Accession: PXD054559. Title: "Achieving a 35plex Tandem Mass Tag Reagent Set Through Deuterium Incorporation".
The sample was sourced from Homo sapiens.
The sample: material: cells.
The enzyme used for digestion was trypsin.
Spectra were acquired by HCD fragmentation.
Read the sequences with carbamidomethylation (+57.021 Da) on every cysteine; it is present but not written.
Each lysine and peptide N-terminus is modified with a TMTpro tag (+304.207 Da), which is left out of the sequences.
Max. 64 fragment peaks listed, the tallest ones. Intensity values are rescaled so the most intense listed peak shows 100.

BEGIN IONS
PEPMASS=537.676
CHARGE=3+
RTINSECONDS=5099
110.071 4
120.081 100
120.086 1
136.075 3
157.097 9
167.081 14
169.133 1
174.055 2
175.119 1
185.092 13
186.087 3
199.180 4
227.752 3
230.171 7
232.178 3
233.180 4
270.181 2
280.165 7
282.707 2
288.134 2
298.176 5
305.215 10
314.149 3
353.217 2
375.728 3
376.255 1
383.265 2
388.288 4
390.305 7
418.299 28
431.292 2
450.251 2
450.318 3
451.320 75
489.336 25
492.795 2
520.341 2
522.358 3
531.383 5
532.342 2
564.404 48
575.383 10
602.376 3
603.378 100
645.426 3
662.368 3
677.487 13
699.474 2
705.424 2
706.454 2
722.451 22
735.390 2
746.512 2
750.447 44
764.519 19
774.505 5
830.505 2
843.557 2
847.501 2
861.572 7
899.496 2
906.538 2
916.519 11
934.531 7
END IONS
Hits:
  LANFPSLIK	near certain
Monoisotopic mass: 1610.0053 Da
Backbone bonds with an ion: 8 of 8
Neutral mass: 1610.006 Da
Termini: one end was not made by the enzyme
Peak annotations: 120.081 is immonium F; 157.097 is PS-CO internal; 167.081 is PS-H2O internal; 185.092 is PS internal; 186.087 is AN internal; 280.165 is PSL-H2O internal; 282.707 is y2(2+); 298.176 is PSL internal; 305.215 is tag ion; 390.305 is a1; 418.299 is b1; 431.292 is y5(2+); 451.320 is y1; 489.336 is b2; 564.404 is y2; 575.383 is a3; 603.378 is b3; 677.487 is y3; 722.451 is a4; 746.512 is y4-H2O; 750.447 is b4; 764.519 is y4; 843.557 is y5-H2O; 847.501 is b5; 861.572 is y5; 906.538 is a6; 916.519 is b6-H2O; 934.531 is b6